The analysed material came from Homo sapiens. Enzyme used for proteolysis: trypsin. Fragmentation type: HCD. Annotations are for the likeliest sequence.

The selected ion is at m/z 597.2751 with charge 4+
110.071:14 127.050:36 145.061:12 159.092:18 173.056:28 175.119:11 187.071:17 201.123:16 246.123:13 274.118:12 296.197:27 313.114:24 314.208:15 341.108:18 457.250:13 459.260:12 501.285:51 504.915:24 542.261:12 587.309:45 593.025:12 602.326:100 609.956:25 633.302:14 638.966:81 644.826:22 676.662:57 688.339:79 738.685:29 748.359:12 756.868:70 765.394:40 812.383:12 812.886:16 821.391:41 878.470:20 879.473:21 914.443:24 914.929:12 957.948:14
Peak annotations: 110.07 imm H | 145.06 a2 | 159.09 imm W | 173.06 b2 | 175.12 y1 | 187.07 GE internal | 201.12 LS internal | 246.12 SW-CO internal | 274.12 SW internal | 341.11 b4-H2O | 457.25 y4 | 501.29 y8²⁺ | 504.92 y13³⁺ | 587.31 y10²⁺ | 593.03 precursor-NH3⁴⁺ | 609.96 y15³⁺ | 638.97 y16³⁺ | 644.83 y11²⁺ | 676.66 y17³⁺ | 688.34 y12²⁺ | 738.69 y19³⁺ | 748.36 y13-NH3²⁺ | 756.87 y13²⁺ | 812.38 y14-H2O²⁺ | 812.89 y14-H2O²⁺ isotope | 821.39 y14²⁺ | 957.95 y16²⁺
Proposed peptide: GDGELSWEHSDGDIFRQPANR 0.99
Precursor mass error: -0.9 ppm | Share of listed intensity explained: 68% | Residues whose order the peaks leave open: G1-D2, G3-E4, G12-D13, I14-Q17, P18-N20